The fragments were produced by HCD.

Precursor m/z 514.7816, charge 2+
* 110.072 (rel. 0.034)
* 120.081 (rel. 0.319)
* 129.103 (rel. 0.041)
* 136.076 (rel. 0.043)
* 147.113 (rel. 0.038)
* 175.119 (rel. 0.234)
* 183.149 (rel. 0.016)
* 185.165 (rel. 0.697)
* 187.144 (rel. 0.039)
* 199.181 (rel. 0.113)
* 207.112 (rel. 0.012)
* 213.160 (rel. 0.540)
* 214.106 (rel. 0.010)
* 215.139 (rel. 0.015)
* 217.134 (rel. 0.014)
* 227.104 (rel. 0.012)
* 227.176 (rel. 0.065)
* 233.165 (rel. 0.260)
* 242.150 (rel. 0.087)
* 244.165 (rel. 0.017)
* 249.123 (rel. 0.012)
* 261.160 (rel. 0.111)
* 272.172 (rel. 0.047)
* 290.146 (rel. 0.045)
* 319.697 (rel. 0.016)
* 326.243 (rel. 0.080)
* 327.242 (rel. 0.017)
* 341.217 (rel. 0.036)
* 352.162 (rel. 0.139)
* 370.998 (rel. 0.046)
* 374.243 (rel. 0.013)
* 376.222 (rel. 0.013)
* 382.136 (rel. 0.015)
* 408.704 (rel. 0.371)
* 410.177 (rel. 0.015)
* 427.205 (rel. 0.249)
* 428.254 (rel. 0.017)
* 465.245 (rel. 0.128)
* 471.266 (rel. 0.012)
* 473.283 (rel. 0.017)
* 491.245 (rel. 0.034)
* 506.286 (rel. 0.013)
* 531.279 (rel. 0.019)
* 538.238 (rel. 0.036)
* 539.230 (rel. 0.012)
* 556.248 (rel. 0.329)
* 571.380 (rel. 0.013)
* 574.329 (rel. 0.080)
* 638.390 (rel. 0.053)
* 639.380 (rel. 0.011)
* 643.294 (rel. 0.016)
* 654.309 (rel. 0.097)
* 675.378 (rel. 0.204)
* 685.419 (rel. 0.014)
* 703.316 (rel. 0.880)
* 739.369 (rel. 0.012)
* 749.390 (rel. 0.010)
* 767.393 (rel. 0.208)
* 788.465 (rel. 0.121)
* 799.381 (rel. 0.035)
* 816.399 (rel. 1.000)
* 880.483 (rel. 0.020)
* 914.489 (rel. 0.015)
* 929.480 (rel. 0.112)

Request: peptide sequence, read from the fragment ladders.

Precursor: m/z 514.7816; charge: 2+; neutral mass: 1027.549 Da.

Starting from water plus a proton (19.018), the y series reads from the C-terminus:
y1 175.119: +156.101 = R
y2 290.146: +115.027 = D
y3 427.205: +137.059 = H
y4 556.248: +129.043 = E
y5 703.316: +147.068 = F
y6 816.399: +113.083 = L/I
y7 929.480: +113.081 = L/I
From the last y ion up to MH+: 99.08 = V

b ladder from the N-terminus, baseline proton = 1.007:
b2 213.160: +212.153 = tentatively L/I + V, order unknown
b3 326.243: +113.083 = L/I

VLLFEHDR matches; calculated mass 1027.545 Da. The ladders do not distinguish L from I.

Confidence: 99%
Ions assigned:
* 816.399 = y6
* 703.316 = y5
* 185.165 = a2
* 213.160 = b2
* 408.704 = y6²⁺
* 556.248 = y4
* 120.081 = imm(F)
* 233.165 = LF-CO internal
* 427.205 = y3
* 175.119 = y1
* 352.162 = y5²⁺
* 465.245 = y7²⁺
* 199.181 = LL-CO internal
* 929.480 = y7
* 261.160 = LF internal
* 326.243 = b3
* 227.176 = LL internal
* 290.146 = y2
* 538.238 = y4-H2O
* 110.072 = imm(H)
* 382.136 = EHD internal
* 410.177 = y3-NH3
* 374.243 = LLF internal